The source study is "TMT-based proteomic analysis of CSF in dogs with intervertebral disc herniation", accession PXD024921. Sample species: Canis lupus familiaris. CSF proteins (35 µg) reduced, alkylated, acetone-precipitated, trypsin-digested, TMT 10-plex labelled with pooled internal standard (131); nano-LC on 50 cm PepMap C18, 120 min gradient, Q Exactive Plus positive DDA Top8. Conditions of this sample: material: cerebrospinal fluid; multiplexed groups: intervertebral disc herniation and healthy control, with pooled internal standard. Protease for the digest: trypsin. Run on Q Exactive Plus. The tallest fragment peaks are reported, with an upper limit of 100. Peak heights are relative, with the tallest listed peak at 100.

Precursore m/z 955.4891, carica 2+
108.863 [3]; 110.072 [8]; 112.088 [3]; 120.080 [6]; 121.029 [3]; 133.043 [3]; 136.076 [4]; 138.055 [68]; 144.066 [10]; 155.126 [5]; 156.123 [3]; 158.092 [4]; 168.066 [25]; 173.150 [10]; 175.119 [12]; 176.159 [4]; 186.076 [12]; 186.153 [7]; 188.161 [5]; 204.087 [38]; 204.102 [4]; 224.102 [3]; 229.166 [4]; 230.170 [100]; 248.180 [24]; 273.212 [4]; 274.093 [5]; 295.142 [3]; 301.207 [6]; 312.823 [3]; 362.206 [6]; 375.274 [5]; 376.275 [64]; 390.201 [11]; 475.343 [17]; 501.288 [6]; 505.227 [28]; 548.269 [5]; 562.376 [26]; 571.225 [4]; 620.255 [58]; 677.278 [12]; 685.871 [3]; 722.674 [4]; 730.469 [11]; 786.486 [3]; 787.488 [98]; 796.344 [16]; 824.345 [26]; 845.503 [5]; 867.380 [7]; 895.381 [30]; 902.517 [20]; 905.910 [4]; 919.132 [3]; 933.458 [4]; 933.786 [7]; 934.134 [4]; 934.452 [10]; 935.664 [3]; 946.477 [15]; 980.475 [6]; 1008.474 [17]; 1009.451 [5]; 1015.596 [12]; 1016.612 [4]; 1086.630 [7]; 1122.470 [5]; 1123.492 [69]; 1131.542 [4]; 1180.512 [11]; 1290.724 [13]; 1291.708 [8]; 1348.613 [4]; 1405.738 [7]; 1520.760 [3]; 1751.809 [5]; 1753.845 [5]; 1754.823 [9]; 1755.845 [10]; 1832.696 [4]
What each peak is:
y1+: 376.275
y2+: 475.343
y3+: 562.376
y5+: 730.469
y6+: 787.488
y7+: 902.517
y8+: 1015.596
y9+: 1086.630
y11+: 1290.724
y12+: 1405.738
b1+: 390.201
b2+: 505.227
b3+: 620.255
b4+: 677.278
b5+: 824.345
b6+: 895.381
b7+: 1008.474
b8+: 1123.492
b9+: 1180.512
b11+: 1348.613
a1+: 362.206
a5+: 796.344
a6+: 867.380
a7+: 980.475
precursor-H2O++: 946.477
imm(F): 120.080
imm(C(cam)): 133.043
tag ion: 230.170
Assignment: (+229.16)-C(+57.02)DDGFAIDGPASVK(+229.16) (99%)
Modifications: a TMT 6/10/11-plex tag on the N-terminus, carbamidomethylation on C1 and a TMT 6/10/11-plex tag on K14
Formula: C77[13C]8H134N18[15N]2O27S
Monoisotopic mass: 1908.9657 Da
Share of listed intensity explained: 63%
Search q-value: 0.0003
Observed mass: 1908.964 Da
Order not shown by the fragments: P10-A11